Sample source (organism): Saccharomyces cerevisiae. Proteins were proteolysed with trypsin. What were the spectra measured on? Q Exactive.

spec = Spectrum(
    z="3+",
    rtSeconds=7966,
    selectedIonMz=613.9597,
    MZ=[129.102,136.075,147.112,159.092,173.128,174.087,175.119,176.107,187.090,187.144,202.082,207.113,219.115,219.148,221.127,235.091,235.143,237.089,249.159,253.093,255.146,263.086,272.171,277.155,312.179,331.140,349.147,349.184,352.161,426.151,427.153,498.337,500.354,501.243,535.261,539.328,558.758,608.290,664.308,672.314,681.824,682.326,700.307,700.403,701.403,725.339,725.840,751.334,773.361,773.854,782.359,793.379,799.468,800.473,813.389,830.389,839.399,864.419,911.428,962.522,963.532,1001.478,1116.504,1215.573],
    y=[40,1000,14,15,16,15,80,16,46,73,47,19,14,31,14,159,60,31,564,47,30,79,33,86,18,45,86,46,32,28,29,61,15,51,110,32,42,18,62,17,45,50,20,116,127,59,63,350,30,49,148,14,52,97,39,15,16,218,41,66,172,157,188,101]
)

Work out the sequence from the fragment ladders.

Given a precursor m/z of 613.9597 and a charge of 3+, the neutral mass equals 1838.857 Da.

y ladder from the C-terminus, baseline water + proton = 19.018:
y1 175.119: +156.101 = R
y3 349.184: +174.065 = tentatively S + S
y4 535.261: +186.077 = W
y5 664.308: +129.047 = E
y6 751.334: +87.026 = S
y7 864.419: +113.085 = L/I
y8 1001.478: +137.059 = H
y9 1116.504: +115.026 = D
y10 1215.573: +99.069 = V
What is left from the last y ion to MH+: 624.29 = a gap, left open

b series from the N-terminal end, starting value H+ (1.007):
b2 277.155: +276.148 = a gap that may be L/I + Y (this step gives no order)
b(n) 839.399: +562.244 = a gap, left open

Between the cleavages of b 277.155 and y 1215.573, by the precursor mass: 348.14 = a gap, left open

So far the sequence reads [276.148 Da][348.14 Da]VDHLSEW[174.065 Da]R, with masses in place of the unread parts. I and L are not distinguished.

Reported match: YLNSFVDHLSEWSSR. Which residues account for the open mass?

The gap of 276.148 is YL, calculated 276.147.
The gap of 348.14 is NSF, calculated 348.143.
The gap of 174.065 is SS, calculated 174.064.
The peptide's calculated mass is 1838.859 Da.

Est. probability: 99%
Interpreted peaks: 175.119: y1, 349.184: y3, 535.261: y4, 664.308: y5, 751.334: y6, 864.419: y7, 1001.478: y8, 501.243: y8^2, 1116.504: y9, 558.758: y9^2, 1215.573: y10, 608.290: y10^2, 681.824: y11^2, 725.339: y12^2, 782.359: y13^2, 277.155: b2, 839.399: b7, 773.361: y13-H2O^2, 773.854: y13-NH3^2, 830.389: y14-NH3^2, 249.159: a2, 174.087: internal NS-CO, 202.082: internal NS, 253.093: internal DH, 352.161: internal VDH, 136.075: immonium Y, 159.092: immonium W, 682.326: y11^2 13C, 725.840: y12^2 13C
Probable second peptide in the scan: C(+45.99)IYVSDILPR/2 at m/z 612.81, with 263.086: b2, 272.171: y2, 426.151: b3, 498.337: y4, 799.468: y7, 962.522: y8